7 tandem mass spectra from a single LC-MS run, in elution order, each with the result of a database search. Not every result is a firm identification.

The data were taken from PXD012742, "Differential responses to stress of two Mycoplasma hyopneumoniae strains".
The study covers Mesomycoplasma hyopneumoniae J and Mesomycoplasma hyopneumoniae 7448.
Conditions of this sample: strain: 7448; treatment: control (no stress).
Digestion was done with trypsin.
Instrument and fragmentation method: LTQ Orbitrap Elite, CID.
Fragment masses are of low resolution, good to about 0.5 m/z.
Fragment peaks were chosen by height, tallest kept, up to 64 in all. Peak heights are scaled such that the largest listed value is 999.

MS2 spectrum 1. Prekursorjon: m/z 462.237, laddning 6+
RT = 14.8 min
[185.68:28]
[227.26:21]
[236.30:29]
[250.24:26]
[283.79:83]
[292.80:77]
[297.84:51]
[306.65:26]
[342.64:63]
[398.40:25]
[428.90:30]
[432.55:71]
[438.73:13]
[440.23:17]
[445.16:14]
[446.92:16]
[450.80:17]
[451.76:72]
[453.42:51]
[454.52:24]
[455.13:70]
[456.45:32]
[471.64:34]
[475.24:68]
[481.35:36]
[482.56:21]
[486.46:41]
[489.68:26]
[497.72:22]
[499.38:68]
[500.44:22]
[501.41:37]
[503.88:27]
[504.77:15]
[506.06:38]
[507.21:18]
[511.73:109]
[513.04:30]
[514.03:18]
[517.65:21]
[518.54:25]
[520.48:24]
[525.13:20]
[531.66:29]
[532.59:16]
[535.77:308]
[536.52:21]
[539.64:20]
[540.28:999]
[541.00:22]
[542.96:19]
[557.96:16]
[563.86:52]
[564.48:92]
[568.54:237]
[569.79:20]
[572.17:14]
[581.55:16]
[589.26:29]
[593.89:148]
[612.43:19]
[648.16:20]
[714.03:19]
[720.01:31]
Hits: no confident match

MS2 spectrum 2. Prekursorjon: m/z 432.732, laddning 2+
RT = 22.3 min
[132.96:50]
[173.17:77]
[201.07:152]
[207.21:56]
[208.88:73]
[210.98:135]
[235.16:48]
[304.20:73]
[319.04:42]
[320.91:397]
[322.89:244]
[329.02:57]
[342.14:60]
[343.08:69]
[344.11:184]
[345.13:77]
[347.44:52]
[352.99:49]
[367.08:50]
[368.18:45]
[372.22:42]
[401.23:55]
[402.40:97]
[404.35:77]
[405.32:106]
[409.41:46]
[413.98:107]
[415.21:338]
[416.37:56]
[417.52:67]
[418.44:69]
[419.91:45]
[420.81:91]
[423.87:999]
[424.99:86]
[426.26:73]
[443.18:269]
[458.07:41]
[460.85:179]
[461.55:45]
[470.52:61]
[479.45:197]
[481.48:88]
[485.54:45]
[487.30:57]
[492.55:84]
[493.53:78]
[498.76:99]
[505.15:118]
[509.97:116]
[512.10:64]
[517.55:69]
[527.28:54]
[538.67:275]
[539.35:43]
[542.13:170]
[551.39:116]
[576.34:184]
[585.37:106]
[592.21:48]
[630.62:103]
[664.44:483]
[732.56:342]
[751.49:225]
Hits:
#1 LSLRDFN [leaning, 80%]
#2 something unlisted [doubtful, 20%]
Explained peaks: 551.39 -> y(4), 664.44 -> y(5), 751.49 -> y(6), 201.07 -> b(2), 470.52 -> b(4), 585.37 -> b(5), 732.56 -> b(6), 173.17 -> a(2), 423.87 -> parent-18(2+)

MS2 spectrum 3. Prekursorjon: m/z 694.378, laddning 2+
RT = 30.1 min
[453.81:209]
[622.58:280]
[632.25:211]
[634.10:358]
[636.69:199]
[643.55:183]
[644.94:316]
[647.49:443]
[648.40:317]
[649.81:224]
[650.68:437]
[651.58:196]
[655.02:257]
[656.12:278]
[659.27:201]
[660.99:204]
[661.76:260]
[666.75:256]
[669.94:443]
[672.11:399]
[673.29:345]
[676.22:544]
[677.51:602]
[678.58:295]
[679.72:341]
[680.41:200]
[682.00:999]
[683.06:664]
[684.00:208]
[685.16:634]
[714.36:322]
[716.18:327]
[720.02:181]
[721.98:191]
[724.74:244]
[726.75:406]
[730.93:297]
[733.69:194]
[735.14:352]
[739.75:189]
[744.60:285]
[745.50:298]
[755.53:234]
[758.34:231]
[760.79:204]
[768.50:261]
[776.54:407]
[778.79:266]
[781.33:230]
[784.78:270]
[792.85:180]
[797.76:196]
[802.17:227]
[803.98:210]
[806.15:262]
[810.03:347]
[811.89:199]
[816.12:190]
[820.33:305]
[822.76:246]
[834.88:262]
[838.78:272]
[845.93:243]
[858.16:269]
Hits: none found

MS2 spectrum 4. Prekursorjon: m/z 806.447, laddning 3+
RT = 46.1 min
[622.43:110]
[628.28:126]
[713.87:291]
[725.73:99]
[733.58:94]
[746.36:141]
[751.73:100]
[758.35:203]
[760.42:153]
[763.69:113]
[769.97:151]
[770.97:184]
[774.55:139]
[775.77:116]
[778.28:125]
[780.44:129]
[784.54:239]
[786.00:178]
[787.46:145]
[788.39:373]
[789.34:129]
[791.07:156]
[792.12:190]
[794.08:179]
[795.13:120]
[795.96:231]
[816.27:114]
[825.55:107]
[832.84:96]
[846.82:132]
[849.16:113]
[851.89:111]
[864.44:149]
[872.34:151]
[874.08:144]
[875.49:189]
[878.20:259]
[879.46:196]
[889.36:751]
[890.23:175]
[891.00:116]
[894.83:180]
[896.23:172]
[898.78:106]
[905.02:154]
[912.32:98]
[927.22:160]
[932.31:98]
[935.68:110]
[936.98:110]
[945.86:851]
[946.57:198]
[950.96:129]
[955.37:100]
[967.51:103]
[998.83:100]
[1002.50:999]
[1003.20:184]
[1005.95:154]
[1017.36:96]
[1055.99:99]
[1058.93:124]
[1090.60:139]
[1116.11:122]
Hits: not identified

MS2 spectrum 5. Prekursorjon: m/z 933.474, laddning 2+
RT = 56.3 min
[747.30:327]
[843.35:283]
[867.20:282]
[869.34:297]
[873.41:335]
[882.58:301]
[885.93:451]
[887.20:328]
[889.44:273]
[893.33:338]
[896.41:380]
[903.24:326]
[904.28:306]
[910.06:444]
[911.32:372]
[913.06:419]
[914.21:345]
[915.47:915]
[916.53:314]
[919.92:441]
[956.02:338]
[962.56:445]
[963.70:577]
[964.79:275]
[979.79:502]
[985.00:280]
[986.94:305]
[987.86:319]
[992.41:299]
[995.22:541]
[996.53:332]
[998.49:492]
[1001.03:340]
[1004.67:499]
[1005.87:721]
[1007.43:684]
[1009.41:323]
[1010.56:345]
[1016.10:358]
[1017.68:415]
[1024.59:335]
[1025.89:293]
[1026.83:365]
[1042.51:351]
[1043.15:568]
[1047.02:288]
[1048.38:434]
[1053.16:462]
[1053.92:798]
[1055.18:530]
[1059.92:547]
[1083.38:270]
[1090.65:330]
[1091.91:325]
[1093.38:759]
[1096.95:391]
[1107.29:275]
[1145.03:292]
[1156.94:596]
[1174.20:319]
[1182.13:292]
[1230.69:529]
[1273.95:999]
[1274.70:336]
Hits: no confident match

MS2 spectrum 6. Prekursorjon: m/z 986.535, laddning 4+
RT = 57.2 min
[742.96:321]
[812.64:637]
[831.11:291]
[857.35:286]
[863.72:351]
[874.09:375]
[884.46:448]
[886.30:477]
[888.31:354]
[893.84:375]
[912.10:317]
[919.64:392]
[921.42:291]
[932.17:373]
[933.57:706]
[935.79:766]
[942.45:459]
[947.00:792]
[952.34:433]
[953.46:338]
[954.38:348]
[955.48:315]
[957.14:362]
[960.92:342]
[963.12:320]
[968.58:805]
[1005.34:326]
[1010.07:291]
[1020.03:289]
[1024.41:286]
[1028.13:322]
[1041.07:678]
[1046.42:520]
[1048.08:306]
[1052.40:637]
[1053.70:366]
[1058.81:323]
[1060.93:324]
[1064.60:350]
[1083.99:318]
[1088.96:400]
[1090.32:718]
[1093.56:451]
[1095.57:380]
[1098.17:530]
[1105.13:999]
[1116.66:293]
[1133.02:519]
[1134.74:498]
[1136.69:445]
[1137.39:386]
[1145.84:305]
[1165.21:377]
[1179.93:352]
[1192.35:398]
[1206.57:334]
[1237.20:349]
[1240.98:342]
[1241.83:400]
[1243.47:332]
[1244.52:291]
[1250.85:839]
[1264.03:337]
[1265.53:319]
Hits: unidentified

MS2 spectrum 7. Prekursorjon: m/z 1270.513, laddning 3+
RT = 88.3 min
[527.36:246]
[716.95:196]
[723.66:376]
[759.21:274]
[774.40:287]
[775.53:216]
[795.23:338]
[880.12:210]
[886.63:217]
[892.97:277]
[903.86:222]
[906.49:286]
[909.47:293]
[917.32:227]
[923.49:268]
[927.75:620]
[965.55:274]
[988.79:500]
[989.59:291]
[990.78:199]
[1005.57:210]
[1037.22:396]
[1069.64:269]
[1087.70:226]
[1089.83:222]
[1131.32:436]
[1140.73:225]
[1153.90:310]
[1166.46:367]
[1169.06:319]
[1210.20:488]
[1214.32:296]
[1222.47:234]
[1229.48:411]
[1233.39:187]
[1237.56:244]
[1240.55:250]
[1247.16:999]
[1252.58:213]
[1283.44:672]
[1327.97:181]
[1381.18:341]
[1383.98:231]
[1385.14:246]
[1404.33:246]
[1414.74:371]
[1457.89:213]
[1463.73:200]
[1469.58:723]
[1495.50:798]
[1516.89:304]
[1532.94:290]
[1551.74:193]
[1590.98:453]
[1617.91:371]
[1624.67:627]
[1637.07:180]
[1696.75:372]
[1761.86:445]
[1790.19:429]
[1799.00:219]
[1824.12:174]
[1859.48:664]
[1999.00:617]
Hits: unidentified